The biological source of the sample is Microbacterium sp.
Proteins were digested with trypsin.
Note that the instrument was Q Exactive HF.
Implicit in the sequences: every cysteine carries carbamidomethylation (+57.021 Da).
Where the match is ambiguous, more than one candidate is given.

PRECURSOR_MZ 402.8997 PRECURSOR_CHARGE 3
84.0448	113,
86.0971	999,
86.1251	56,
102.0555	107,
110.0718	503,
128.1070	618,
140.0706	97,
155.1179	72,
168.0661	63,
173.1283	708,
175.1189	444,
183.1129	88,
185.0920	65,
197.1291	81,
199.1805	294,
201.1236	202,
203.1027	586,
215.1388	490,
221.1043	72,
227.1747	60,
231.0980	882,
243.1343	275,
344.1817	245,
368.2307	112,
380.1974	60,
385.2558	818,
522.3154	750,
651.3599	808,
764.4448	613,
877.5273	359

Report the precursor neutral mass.
With 1.00728 as the proton mass, (m/z − 1.00728) × 3 = 1205.677 Da.

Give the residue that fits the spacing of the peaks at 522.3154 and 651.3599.
Between the peaks lies a gap of 129.0445, matching glutamate (E), for which the residue mass is 129.0426.

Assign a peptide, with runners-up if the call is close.
VTELIEHPLR
Match confidence: 99%
Runners-up: none close

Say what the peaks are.
175.1189 is y1 | 385.2558 is y3 | 522.3154 is y4 | 651.3599 is y5 | 764.4448 is y6 | 877.5273 is y7 | 201.1236 is b2 | 368.2307 is y3-NH3 | 183.1129 is b2-H2O | 173.1283 is a2 | 199.1805 is int. LI-CO | 203.1027 is int. TE-CO | 215.1388 is int. EL-CO | 227.1747 is int. LI | 231.0980 is int. TE | 243.1343 is int. EL | 344.1817 is int. TEL | 84.0448 is E-H2O immonium | 86.0971 is L/I immonium | 102.0555 is E immonium | 110.0718 is H immonium

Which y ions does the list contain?
y1, y3, y4, y5, y6 and y7.